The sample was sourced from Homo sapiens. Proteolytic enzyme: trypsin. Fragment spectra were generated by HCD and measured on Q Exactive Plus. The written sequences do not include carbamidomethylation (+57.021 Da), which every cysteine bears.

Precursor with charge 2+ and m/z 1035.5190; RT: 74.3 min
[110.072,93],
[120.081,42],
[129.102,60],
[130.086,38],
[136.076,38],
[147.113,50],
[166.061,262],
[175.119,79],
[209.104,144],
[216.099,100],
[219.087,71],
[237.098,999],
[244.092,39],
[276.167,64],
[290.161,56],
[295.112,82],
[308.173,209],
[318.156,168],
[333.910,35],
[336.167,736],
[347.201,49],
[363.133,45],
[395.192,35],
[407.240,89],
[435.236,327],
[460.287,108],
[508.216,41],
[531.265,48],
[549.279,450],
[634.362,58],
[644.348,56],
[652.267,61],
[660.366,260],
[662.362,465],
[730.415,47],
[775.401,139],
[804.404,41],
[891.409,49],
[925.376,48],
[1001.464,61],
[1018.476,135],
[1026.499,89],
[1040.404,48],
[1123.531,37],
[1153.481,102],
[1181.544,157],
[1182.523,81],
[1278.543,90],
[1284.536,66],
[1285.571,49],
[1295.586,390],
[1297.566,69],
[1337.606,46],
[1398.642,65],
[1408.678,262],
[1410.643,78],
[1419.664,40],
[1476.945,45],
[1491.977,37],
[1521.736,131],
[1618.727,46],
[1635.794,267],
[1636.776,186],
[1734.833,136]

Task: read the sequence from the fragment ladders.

Neutral precursor mass: 2069.023 Da, from m/z 1035.5190 at charge 2+.

For the y series, read from the C-terminus and start from water plus a proton (19.018):
y1 175.119: +156.101 = R
y2 276.167: +101.048 = T
y3 347.201: +71.034 = A
y4 460.287: +113.086 = L/I
y6 660.366: +200.079 = a gap (could be A + E, in either order)
y7 775.401: +115.035 = D
y9 1018.476: +243.075 = a gap (could be D + Q, or E + N, in either order)
y10 1181.544: +163.068 = Y
y11 1295.586: +114.042 = N
y12 1408.678: +113.092 = L/I
y14 1635.794: +227.116 = a gap (could be L/I + N, or Q + V, in either order)
The whole peptide (MH+) lies 434.24 above the last y ion, matching an unassigned stretch

b series, read from the N-terminus, starting from a proton (1.007):
b1 166.061: +165.054 = H with the terminal +27.99
b2 237.098: +71.037 = A
b3 336.167: +99.069 = V
b4 435.236: +99.069 = V
b5 549.279: +114.043 = N
b6 662.362: +113.083 = L/I

Putting the steps together: (fo)-HAVVNLLNY[gap 243.075]D[gap 200.079]LATR. This is not a full sequence. L = Leu or Ile.

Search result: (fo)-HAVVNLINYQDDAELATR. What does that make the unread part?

The gap of 243.075 is QD, calculated 243.086.
The gap of 200.079 is AE, calculated 200.080.
Calculated mass 2069.018 Da; observed 2069.023 Da.

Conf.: 90%
Fragment annotation: 237.098 (b2), 336.167 (b3), 662.362 (b6), 549.279 (b5), 1295.586 (y11), 435.236 (b4), 1635.794 (y14), 166.061 (b1), 1408.678 (y12), 660.366 (y6), 308.173 (a3), 318.156 (b3-H2O), 1181.544 (y10), 209.104 (a2), 775.401 (y7), 1018.476 (y9), 460.287 (y4), 216.099 (internal-QD-CO), 110.072 (imm. H), 407.240 (a4), 175.119 (y1), 219.087 (b2-H2O), 276.167 (y2), 1001.464 (y9-NH3), 644.348 (b6-H2O), 347.201 (y3), 531.265 (b5-H2O), 244.092 (internal-QD), 136.076 (imm. Y)